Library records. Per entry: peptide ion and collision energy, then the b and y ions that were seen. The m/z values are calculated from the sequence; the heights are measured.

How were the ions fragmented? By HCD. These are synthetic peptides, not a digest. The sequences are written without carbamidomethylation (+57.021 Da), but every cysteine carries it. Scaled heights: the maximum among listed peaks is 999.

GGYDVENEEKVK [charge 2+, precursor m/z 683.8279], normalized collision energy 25
147.113 270 y(1)
246.181 180 y(2)
278.114 160 b(3)
374.276 170 y(3)
393.140 589 b(4)
487.761 150 y(8)^2
492.209 240 b(5)
503.319 100 y(4)
545.275 360 y(9)^2
621.251 90 b(6)
626.806 440 y(10)^2
632.361 90 y(5)
655.317 160 y(11)^2
735.294 20 b(7)
746.404 430 y(6)
864.337 40 b(8)
875.447 999 y(7)
974.515 440 y(8)
993.380 70 b(9)
1089.542 380 y(9)
1121.475 70 b(10)
1220.543 330 b(11)

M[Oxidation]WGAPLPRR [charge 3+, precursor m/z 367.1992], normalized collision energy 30
175.119 200 y(1)
214.640 70 y(3)^2
319.708 450 y(5)^2
355.227 170 y(6)^2
383.738 999 y(7)^2
428.273 180 y(3)
476.777 230 y(8)^2
541.357 30 y(4)
638.410 80 y(5)
766.468 40 y(7)

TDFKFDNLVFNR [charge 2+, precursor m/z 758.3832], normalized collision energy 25
217.082 59 b(2)
364.150 59 b(3)
436.230 176 y(3)
492.245 59 b(4)
535.299 118 y(4)
576.812 235 y(9)^2
639.314 118 b(5)
650.346 999 y(10)^2
754.341 59 b(6)
762.426 176 y(6)
877.453 235 y(7)
1024.521 588 y(8)
1152.616 59 y(9)

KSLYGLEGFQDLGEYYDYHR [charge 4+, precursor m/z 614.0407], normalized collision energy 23
175.119 50 y(1)
238.124 10 y(3)^2
312.178 20 y(2)
329.218 20 b(3)
331.697 20 b(6)^2
396.219 70 b(7)^2
405.852 10 y(9)^3
424.729 80 b(8)^2
458.701 60 y(6)^2
475.241 100 y(3)
486.881 150 y(11)^3
492.282 170 b(4)
498.263 60 b(9)^2
523.222 50 y(7)^2
535.904 150 y(12)^3
549.303 450 b(5)
551.733 579 y(8)^2
554.911 60 y(13)^3
562.293 50 b(10)^2
590.268 110 y(4)
597.925 100 y(14)^3
608.275 380 y(9)^2
619.806 100 b(11)^2
662.387 569 b(6)
665.789 999 y(10)^2
729.818 819 y(11)^2
753.331 120 y(5)
791.430 320 b(7)
803.352 210 y(12)^2
831.863 699 y(13)^2
848.451 539 b(8)
896.384 290 y(14)^2
916.395 170 y(6)
995.520 180 b(9)
1045.437 20 y(7)
1102.459 120 y(8)
1238.605 30 b(11)

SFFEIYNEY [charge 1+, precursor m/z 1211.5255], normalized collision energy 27
235.108 170 b(2)
311.124 60 y(2)
382.176 320 b(3)
425.167 60 y(3)
511.219 999 b(4)
588.230 100 y(4)
624.303 310 b(5)
701.314 50 y(5)
787.366 120 b(6)
901.409 40 b(7)
1030.452 220 b(8)

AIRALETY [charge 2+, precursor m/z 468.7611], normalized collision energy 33
182.081 819 y(1)
185.128 40 b(2)
283.129 340 y(2)
327.700 20 b(6)^2
341.230 110 b(3)
378.224 30 b(7)^2
412.267 80 b(4)
525.351 320 b(5)
654.393 999 b(6)
752.394 90 y(6)
755.441 360 b(7)

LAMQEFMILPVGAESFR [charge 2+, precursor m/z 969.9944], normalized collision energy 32
175.119 70 y(1)
185.128 80 b(2)
316.169 40 b(3)
409.219 60 y(3)
444.228 40 b(4)
538.262 20 y(4)
573.270 50 b(5)
609.299 20 y(5)
666.321 100 y(6)
720.339 60 b(6)
765.389 30 y(7)
851.379 60 b(7)
862.442 999 y(8)
913.452 20 y(16)^2
964.463 30 b(8)
975.526 559 y(9)
1088.610 330 y(10)
1219.650 310 y(11)
1366.719 190 y(12)
1495.761 150 y(13)

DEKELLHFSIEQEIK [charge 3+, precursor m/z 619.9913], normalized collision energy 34
147.113 999 y(1)
245.077 350 b(2)
260.197 899 y(2)
373.172 90 b(3)
380.216 20 y(6)^2
389.239 130 y(3)
433.224 669 b(7)^2
497.266 60 y(8)^2
502.214 240 b(4)
506.759 130 b(8)^2
517.298 230 y(4)
550.275 140 b(9)^2
565.796 569 y(9)^2
606.817 80 b(10)^2
615.298 330 b(5)
622.338 180 y(10)^2
646.341 340 y(5)
671.338 180 b(11)^2
678.880 180 y(11)^2
728.383 529 b(6)
735.367 240 b(12)^2
743.401 420 y(12)^2
759.425 280 y(6)
799.888 120 b(13)^2
807.448 400 y(13)^2
846.457 889 y(7)
856.430 40 b(14)^2
865.441 220 b(7)
871.970 30 y(14)^2
993.525 619 y(8)
1012.510 50 b(8)
1099.542 40 b(9)
1130.584 130 y(9)
1212.626 20 b(10)
1243.668 20 y(10)
1341.668 30 b(11)

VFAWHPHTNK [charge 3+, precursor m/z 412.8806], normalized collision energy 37
147.113 231 y(1)
247.144 116 b(2)
250.135 32 y(4)^2
261.156 273 y(2)
298.661 63 y(5)^2
362.203 589 y(3)
367.191 137 y(6)^2
495.749 11 y(8)^2
499.262 442 y(4)
596.315 999 y(5)
733.374 63 y(6)
919.453 32 y(7)

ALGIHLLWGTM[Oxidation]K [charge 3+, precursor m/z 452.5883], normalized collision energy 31
147.113 337 y(1)
185.128 505 b(2)
242.150 34 b(3)
294.148 225 y(2)
319.652 22 y(5)^2
395.196 101 y(3)
452.217 550 y(4)
452.774 34 b(8)^2
492.293 337 b(5)
501.266 999 y(8)^2
586.318 719 y(10)^2
605.377 157 b(6)
638.297 618 y(5)
642.860 236 y(11)^2
718.461 45 b(7)
751.381 561 y(6)
864.465 460 y(7)
1001.524 112 y(8)

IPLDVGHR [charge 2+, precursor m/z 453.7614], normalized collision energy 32
175.119 130 y(1)
211.144 220 b(2)
312.178 20 y(2)
348.693 50 y(6)^2
369.199 160 y(3)
397.219 999 y(7)^2
439.255 20 b(4)
468.268 350 y(4)
583.295 649 y(5)
696.379 470 y(6)
793.432 300 y(7)

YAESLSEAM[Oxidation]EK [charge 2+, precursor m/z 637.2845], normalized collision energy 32
147.113 37 y(1)
235.108 999 b(2)
276.155 61 y(2)
364.150 195 b(3)
412.197 12 y(7)^2
423.191 195 y(3)
451.182 85 b(4)
494.228 305 y(4)
623.271 195 y(5)
710.303 804 y(6)
823.387 244 y(7)
910.419 487 y(8)
1039.461 378 y(9)
1110.498 171 y(10)

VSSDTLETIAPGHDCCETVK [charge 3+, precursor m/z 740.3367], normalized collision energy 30
147.113 170 y(1)
187.108 390 b(2)
246.181 190 y(2)
347.229 60 y(3)
389.167 70 b(4)
490.214 60 b(5)
524.713 90 y(8)^2
553.224 50 y(9)^2
601.750 979 y(10)^2
637.269 519 y(11)^2
693.811 150 y(12)^2
712.339 10 b(14)^2
732.341 40 b(7)
744.334 430 y(13)^2
796.333 100 y(6)
808.856 519 y(14)^2
865.398 300 y(15)^2
911.360 120 y(7)
915.922 180 y(16)^2
973.435 130 y(17)^2
1016.951 420 y(18)^2
1048.419 70 y(8)
1060.467 320 y(19)^2
1105.440 110 y(9)
1202.493 999 y(10)
1273.530 430 y(11)
1386.614 60 y(12)
1487.662 40 y(13)
1616.704 30 y(14)